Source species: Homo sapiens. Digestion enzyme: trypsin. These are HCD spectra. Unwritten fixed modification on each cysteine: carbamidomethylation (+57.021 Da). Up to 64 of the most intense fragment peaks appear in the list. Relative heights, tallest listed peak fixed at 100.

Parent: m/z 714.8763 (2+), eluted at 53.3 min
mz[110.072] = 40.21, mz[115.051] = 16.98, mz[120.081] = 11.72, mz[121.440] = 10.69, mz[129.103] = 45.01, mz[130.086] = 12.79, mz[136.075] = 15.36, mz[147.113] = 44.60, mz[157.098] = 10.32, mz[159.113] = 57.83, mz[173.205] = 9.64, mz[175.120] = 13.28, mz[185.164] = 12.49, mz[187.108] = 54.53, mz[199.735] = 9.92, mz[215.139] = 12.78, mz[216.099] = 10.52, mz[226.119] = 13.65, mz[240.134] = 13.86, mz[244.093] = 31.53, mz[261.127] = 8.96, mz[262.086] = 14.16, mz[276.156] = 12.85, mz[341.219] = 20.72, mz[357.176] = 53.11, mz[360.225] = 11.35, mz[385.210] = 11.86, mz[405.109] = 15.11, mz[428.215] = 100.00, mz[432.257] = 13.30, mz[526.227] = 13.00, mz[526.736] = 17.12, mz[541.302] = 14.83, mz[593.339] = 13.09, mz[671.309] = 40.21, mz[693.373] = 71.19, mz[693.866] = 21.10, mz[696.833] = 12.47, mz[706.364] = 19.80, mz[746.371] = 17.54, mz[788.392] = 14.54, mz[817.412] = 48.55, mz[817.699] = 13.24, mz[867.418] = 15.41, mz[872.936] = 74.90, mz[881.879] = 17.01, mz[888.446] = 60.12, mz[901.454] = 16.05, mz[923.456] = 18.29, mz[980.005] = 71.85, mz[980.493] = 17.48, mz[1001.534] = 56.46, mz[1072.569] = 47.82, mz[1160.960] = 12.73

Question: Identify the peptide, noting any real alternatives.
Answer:
1. (+43.01)-AELALAAGRQEEK	firm

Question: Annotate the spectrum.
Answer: b1 (115.051); y1-H2O (129.103); y1-NH3 (130.086); y1 (147.113); a2 (216.099); b2 (244.093); y2 (276.156); b3 (357.176); b4 (428.215); b5 (541.302); y11++ (593.339); p-NH3++ (706.364); y6 (746.371); y7 (817.412); y8 (888.446); y9 (1001.534); y10 (1072.569)

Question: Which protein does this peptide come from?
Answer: Zinc finger protein 579 (ZNF579, Q8NAF0), residues 208 to 220.

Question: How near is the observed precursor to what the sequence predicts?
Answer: Error +0.8 ppm vs. calculated m/z 714.8757.

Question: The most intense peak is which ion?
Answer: The peak at m/z 428.215 comes from b4, that is, the first 4 residues (AELA), charge 1+.